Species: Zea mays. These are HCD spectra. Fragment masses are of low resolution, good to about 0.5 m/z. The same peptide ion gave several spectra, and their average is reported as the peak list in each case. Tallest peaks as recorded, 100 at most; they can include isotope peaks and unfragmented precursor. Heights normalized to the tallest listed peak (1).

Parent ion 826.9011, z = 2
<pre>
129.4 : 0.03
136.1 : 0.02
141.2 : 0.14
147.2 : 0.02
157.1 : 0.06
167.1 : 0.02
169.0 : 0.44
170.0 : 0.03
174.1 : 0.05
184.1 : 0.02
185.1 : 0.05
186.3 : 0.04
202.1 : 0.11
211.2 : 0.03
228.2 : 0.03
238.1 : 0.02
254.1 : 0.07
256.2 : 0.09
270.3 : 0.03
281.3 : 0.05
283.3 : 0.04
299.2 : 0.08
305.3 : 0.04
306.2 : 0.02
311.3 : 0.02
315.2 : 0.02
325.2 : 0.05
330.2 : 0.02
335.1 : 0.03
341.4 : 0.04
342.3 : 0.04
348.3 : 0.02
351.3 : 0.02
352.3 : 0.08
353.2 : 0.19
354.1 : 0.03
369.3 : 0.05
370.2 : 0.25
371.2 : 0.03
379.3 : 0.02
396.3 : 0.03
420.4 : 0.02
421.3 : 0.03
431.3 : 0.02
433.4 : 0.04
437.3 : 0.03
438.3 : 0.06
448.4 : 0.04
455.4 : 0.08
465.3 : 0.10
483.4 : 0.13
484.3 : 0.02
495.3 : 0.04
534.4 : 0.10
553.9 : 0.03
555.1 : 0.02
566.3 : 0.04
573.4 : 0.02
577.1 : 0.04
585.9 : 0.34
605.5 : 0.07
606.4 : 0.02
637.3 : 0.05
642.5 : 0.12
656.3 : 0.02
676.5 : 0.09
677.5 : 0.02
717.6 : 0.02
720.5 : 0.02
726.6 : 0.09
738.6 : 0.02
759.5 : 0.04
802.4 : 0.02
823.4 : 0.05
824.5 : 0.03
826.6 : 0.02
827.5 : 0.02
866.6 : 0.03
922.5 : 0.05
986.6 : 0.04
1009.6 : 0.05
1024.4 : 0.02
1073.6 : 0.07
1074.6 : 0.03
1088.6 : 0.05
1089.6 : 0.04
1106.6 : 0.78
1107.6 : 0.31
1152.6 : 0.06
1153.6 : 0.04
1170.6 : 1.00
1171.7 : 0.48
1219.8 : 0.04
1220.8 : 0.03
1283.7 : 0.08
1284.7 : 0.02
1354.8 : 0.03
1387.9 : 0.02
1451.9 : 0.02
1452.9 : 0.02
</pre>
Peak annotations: 147.2 (y1 +K), 305.3 (y3 +SA), 433.4 (y4 +Q), 534.4 (y5 +T), 605.5 (y6 +A), 676.5 (y7 +A), 823.4 (y8 +M(ox)), 986.6 (y9 +Y), 1073.6 (y10 +S), 1170.6 (y11 +P), 585.9 (y11 2+), 1283.7 (y12 +L), 642.5 (y12 2+), 1354.8 (y13 +A), 1451.9 (y14 +P), 726.6 (y14 2+), 202.1 (b2 +NS), 299.2 (b3 +P), 370.2 (b4 +A), 483.4 (b5 +L), 1152.6 (y11-H2O), 184.1 (b2-H2O), 185.1 (b2-NH3), 281.3 (b3-H2O), 352.3 (b4-H2O), 353.2 (b4-NH3), 465.3 (b5-H2O), 174.1 (a2), 342.3 (a4), 455.4 (a5), 136.1 (Y immonium), 354.1 (b4-NH3 iso1), 371.2 (b4 iso1), 484.3 (b5 iso1), 606.4 (y6 iso1), 677.5 (y7 iso1), 1074.6 (y10 iso1), 1171.7 (y11 iso1), 1284.7 (y12 iso1), 1452.9 (y14 iso1)
What it could be: {"NSPALPSYM(ox)AATQSAK": 0.99}
Molecular formula: C70H113N19O25S
Theoretical neutral mass: 1651.7876 Da
Share of listed intensity explained: 54%
Bond coverage: 13 of 15
Order not shown by the fragments: N1-S2, S14-A15